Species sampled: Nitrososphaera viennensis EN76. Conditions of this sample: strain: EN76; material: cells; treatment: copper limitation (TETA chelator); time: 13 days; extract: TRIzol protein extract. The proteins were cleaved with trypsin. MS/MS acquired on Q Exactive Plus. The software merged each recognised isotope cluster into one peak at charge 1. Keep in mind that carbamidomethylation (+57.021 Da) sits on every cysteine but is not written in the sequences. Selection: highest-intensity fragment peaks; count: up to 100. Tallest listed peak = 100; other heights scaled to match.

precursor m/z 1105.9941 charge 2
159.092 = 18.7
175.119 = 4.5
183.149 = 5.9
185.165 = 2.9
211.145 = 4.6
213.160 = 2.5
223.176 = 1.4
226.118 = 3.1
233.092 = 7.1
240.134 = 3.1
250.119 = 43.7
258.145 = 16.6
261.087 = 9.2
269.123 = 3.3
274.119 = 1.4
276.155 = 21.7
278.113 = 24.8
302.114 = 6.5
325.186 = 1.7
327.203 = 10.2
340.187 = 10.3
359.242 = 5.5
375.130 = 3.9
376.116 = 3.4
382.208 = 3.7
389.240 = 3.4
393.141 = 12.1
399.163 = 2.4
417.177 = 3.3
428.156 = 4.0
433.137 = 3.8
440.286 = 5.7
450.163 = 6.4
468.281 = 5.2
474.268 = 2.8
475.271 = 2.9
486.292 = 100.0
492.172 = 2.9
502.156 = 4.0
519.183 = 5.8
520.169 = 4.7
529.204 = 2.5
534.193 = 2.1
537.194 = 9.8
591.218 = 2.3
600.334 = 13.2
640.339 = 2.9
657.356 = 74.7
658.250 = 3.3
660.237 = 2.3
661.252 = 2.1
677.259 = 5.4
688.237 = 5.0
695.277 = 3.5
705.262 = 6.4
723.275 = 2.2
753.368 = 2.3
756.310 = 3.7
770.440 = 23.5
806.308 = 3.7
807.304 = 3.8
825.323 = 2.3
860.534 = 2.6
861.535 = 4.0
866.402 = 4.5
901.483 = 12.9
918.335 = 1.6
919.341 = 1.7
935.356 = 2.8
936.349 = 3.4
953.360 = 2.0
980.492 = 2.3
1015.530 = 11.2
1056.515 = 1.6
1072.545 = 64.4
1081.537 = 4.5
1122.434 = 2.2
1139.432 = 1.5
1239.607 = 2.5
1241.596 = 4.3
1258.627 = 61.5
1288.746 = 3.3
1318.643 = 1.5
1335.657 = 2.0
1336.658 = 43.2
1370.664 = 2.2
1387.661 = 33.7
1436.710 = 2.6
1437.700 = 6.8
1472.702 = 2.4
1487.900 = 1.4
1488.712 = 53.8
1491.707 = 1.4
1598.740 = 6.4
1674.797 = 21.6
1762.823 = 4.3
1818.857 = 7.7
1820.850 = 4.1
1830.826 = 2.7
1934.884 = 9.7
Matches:
1) NYDGSWTEWGNMIGNPIEK, confident
Monoisotopic mass: 2209.9739 Da
Precursor mass error: -0.1 ppm
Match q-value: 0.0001
Protein: Sulfurtransferase (NVIE_000340, A0A060HM05)
Position in protein: 288-306
Organism: Nitrososphaera viennensis
Order not fixed by the main ion series: N1-Y2, E18-K19
Fragment matches:
486.292  y4
657.356  y6
1072.545  y10
1258.627  y11
1488.712  y13
250.119  a2
1387.661  y12
278.113  b2
770.440  y7
276.155  y2
1674.797  y14
159.092  imm(W)
258.145  y2-H2O
600.334  y5
901.483  y8
393.141  b3
1015.530  y9
340.187  int PIE
537.194  b5
261.087  b2-NH3
1818.857  y16
705.262  b6-H2O
450.163  b4
183.149  int PI-CO
519.183  b5-H2O
468.281  y4-H2O
520.169  b5-NH3
211.145  int PI
1241.596  y11-NH3
375.130  b3-H2O
807.304  b7-NH3
433.137  b4-NH3
806.308  b7-H2O
382.208  int IGNP
695.277  a6
376.116  b3-NH3
936.349  b8-NH3
389.240  y3
417.177  int WTE
269.123  int GNP
935.356  b8-H2O
399.163  int WTE-H2O
723.275  b6
953.360  b8
325.186  int NPI
1139.432  b9
274.119  int SW